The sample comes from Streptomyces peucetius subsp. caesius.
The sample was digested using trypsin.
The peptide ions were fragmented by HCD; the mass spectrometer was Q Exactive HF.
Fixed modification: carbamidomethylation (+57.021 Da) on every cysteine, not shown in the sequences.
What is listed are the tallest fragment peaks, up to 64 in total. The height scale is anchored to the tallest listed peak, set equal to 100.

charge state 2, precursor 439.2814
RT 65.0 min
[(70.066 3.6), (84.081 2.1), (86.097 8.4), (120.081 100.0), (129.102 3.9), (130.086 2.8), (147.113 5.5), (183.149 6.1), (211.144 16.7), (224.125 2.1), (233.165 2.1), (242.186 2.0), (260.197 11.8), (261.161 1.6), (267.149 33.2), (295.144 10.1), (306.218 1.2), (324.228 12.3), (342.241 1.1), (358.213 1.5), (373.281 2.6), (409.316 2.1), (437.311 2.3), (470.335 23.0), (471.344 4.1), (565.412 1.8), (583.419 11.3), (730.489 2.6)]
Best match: FFLPLLK [very strong, 99%]
Chemical formula: C47H72N8O8
Monoisotopic mass: 876.5473 Da
Error: +1.1 ppm
Intensity explained: 96%
Backbone bonds with an ion: 6 of 6
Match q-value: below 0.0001
Taxon: Streptomyces peucetius
Measured neutral mass: 876.548 Da
Identified fragments: 147.113 [y1+ +K], 260.197 [y2+ +L], 373.281 [y3+ +L], 470.335 [y4+ +P], 583.419 [y5+ +L], 730.489 [y6+ +F], 295.144 [b2+ +FF], 129.102 [y1-H2O+], 130.086 [y1-NH3+], 242.186 [y2-H2O+], 267.149 [a2+], 183.149 [internal-LP-CO], 211.144 [internal-LP], 233.165 [internal-FL-CO], 261.161 [internal-FL], 324.228 [internal-LPL], 358.213 [internal-FLP], 437.311 [internal-LPLL], 70.066 [P immonium], 84.081 [K-NH3 immonium], 86.097 [L/I immonium], 120.081 [F immonium]